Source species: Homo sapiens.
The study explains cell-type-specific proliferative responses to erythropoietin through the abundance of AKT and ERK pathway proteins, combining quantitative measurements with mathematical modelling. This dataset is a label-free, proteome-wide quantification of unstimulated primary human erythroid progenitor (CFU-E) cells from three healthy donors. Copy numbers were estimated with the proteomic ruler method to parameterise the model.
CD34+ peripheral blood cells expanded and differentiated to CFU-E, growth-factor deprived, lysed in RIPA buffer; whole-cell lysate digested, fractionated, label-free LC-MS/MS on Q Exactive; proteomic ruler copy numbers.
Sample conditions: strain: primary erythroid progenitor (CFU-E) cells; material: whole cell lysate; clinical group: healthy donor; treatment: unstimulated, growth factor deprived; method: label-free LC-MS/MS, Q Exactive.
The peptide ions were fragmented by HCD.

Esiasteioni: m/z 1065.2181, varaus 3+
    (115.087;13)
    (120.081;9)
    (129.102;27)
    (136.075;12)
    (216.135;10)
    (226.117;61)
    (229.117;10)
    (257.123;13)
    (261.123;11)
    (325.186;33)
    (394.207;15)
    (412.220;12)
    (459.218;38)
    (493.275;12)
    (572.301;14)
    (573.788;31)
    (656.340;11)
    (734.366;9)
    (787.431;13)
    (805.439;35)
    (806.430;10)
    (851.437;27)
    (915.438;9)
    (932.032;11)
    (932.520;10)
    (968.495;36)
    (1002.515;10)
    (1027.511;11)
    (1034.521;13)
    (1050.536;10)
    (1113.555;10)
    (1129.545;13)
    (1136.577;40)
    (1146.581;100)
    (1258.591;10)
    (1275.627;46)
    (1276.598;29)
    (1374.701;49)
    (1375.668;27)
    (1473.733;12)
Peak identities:
257.12  y2 +HT
459.22  y4 +TT
572.30  y5 +L
1146.58  y10
573.79  y10²⁺
1275.63  y11 +E
1374.70  y12 +V
1473.73  y13 +V
1113.56  y21²⁺
216.14  b2 +SK
805.44  b7
968.50  b8 +Y
1136.58  b10 +PA
1129.55  y10-NH3
1258.59  y11-NH3
787.43  b7-H2O
229.12  int(Q[Deamidated]V)
261.12  int(YP)
120.08  immonium F
136.08  immonium Y
Candidate peptides:
#1 SKLEFSIYPAPQ[Deamidated]VSTAVVEPYNSILTTHT [likely, 65%]
#2 SKLEFSIYPAPQVSTAVVEPYNSILTTHT with an M+1 precursor [long shot, 20%]
The 1 Da shift has two readings: isotope or deamidation.
Observed mass: 3192.632 Da